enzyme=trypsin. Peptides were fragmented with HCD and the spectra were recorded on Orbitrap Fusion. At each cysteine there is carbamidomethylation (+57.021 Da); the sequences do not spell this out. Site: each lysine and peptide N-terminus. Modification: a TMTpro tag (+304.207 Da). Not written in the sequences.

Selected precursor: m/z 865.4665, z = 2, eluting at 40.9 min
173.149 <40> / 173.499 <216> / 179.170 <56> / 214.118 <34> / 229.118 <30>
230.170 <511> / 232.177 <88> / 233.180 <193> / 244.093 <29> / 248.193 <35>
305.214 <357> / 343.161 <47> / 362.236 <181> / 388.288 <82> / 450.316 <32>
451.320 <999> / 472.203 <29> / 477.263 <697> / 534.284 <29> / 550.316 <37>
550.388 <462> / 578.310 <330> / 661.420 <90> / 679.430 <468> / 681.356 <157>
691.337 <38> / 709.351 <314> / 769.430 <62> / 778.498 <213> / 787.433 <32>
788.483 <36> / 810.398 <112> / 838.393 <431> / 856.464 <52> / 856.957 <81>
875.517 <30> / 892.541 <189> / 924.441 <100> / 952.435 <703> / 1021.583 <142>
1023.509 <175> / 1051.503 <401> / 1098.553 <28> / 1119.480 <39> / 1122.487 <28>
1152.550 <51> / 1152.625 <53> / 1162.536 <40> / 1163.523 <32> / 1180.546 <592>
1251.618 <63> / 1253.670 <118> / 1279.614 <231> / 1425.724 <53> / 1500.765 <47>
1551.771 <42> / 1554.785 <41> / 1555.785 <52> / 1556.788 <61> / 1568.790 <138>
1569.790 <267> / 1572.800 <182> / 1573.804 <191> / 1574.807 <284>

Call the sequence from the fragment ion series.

A neutral mass of 1728.918 Da follows from the precursor at m/z 865.4665 with charge 2+.

The y ions, taken from the C-terminus, build up from water plus a proton (19.018):
y1 451.320: +432.302 = K(+304.21)
y2 550.388: +99.068 = V
y3 679.430: +129.042 = E
y4 778.498: +99.068 = V
y5 892.541: +114.043 = N
y6 1021.583: +129.042 = E
y7 1152.625: +131.042 = M
y8 1253.670: +101.045 = T
The gap from the last y ion to the whole peptide (MH+) is 476.26, which corresponds to possibly D + G, after taking off the terminal +304.21 (order not shown)

Here is the b series, read from the N-terminus and starting from a proton (1.007):
b1 362.236: +361.229 = G with the terminal +304.21
b2 477.263: +115.027 = D
b3 578.310: +101.047 = T
b4 709.351: +131.041 = M
b5 838.393: +129.042 = E
b6 952.435: +114.042 = N
b7 1051.503: +99.068 = V
b8 1180.546: +129.043 = E
b9 1279.614: +99.068 = V
The whole peptide (MH+ - H2O) lies 432.30 above the last b ion, matching K(+304.21)

The peptide assignment is GDTMENVEVK, for which the calculated mass is 1728.921 Da.

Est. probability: 99%
Fragment annotation: int. NV 214.12, int. VE 229.12, int. EN 244.09, intact tag 305.21, int. ENV 343.16, b1 362.24, y1 451.32, int. ENVE 472.20, b2 477.26, a3 550.32, y2 550.39, b3 578.31, y3-H2O 661.42, y3 679.43, a4 681.36, b4-H2O 691.34, b4 709.35, y4 778.50, a5 810.40, b5 838.39, parent-H2O²⁺ 856.46, parent-NH3²⁺ 856.96, y5-NH3 875.52, y5 892.54, a6 924.44, b6 952.44, y6 1021.58, a7 1023.51, b7 1051.50, a8 1152.55, y7 1152.63, b8-H2O 1162.54, b8-NH3 1163.52, b8 1180.55, a9 1251.62, y8 1253.67, b9 1279.61